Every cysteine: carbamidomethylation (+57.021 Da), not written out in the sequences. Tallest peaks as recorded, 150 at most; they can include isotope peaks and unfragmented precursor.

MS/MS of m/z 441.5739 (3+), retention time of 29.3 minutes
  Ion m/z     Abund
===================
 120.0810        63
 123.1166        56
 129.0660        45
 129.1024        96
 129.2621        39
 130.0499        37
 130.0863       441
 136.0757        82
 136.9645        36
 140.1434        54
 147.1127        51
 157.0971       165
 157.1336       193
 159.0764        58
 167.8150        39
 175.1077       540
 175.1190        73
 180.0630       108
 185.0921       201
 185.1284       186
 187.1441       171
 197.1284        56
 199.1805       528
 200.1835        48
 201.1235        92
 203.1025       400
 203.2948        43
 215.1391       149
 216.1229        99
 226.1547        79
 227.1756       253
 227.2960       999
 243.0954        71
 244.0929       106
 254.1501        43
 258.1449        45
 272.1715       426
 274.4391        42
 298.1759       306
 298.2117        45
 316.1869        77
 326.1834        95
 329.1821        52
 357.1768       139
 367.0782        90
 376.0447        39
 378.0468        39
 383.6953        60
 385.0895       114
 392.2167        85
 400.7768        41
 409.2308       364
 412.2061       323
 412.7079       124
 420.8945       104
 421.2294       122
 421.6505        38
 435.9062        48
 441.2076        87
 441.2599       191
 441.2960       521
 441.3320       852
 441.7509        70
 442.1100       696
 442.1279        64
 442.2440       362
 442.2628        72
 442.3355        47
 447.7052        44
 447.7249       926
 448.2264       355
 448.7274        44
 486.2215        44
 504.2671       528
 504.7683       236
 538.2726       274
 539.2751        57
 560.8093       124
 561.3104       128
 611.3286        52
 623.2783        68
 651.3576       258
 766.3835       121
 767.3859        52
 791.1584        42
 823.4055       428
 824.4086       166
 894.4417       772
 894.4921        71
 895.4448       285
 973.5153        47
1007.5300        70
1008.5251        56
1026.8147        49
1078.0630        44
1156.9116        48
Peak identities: 447.7249 = y8²⁺, 894.4417 = y8, 175.1077 = a2, 504.2671 = y9²⁺, 199.1805 = internal LL-CO, 823.4055 = y7, 272.1715 = y2, 203.1025 = b2, 409.2308 = y3, 448.2264 = y8²⁺ iso1, 412.2061 = y7²⁺, 298.1759 = b3-H2O, 895.4448 = y8 iso1, 538.2726 = y4, 651.3576 = y5, 227.1756 = internal LL, 504.7683 = y9²⁺ iso1, 185.0921 = b2-H2O, 157.1336 = internal LA-CO, 185.1284 = internal LA, 187.1441 = internal TL-CO, 824.4086 = y7 iso1, 215.1391 = internal TL, 357.1768 = internal LAGD, 561.3104 = y10²⁺ iso1, 412.7079 = y7²⁺ iso1, 560.8093 = y10²⁺, 766.3835 = y6, 244.0929 = internal AGD, 326.1834 = y5²⁺, 316.1869 = b3, 175.1190 = y1, 1007.5300 = y9, 383.6953 = y6²⁺, 539.2751 = y4 iso1, 1008.5251 = y9 iso1, 197.1284 = internal TL-H2O, 767.3859 = y6 iso1, 611.3286 = y11²⁺, 200.1835 = internal LL-CO iso1, 298.2117 = internal LLA, 129.0660 = internal AG, 448.7274 = y8²⁺ iso2
Assignment: TTLLAGDIEHPR, very high, 99%
Calculated monoisotopic mass: 1321.6990 Da
Matched intensity: 58%
Bonds covered: 11 of 11
Observed mass: 1321.700 Da

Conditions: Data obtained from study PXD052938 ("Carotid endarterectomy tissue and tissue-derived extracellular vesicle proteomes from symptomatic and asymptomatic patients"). This sample is of Homo sapiens origin. Proteins were cut into peptides with trypsin. The instrument in this experiment was Orbitrap Exploris 480; ions were fragmented by HCD.